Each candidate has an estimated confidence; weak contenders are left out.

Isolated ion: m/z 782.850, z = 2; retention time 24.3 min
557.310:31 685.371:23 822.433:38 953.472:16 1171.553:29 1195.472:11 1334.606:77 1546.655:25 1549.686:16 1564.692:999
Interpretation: TEYSMMHQWPVR 99%
Calculated monoisotopic mass: 1563.6963 Da; Matched intensity: 96%; Bond coverage: 6 of 11; Source protein: V-type proton ATPase catalytic subunit A (PDIGIT_LOCUS2931, A0A9W4XRC1); Location: 288-299; Taxon: Periconia digitata; Measured neutral mass: 1563.685 Da
Assigned peaks: 557.310 is y4+; 685.371 is y5+; 822.433 is y6+; 953.472 is y7+; 1171.553 is y9+; 1334.606 is y10+; 1564.692 is precursor+

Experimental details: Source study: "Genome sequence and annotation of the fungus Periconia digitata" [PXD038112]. This one is from Periconia digitata. Experimental condition: strain: Y3 (CNCM I-4278); material: mycelium. Peptides were generated by digestion with trypsin. The data come from timsTOF Pro.